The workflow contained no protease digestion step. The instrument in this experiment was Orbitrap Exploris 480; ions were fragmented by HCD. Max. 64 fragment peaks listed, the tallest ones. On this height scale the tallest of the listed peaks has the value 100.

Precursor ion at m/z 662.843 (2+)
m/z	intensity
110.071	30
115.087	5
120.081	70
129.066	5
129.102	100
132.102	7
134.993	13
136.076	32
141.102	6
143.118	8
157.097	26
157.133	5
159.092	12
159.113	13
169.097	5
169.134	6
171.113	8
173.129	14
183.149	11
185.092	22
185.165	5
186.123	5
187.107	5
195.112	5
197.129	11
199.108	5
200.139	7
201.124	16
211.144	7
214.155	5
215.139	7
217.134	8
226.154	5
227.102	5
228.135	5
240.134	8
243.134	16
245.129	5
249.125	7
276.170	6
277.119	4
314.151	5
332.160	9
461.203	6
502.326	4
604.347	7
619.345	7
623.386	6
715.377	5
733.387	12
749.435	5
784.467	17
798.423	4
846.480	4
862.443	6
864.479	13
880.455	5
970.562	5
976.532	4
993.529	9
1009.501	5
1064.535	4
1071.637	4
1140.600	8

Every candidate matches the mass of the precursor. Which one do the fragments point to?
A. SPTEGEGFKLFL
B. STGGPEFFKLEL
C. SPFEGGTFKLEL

Candidate C, SPFEGGTFKLEL.

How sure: 99%
Marked peaks: 120.081 (F immonium); 157.097 (a2+); 185.092 (b2+); 243.134 (y2-H2O+); 864.479 (y8+); 332.160 (b3+); 993.529 (y9+); 1140.600 (y10+); 132.102 (y1+); 461.203 (b4+); 314.151 (b3-H2O+); 1064.535 (b10+); 502.326 (y4+); 846.480 (y8-H2O+)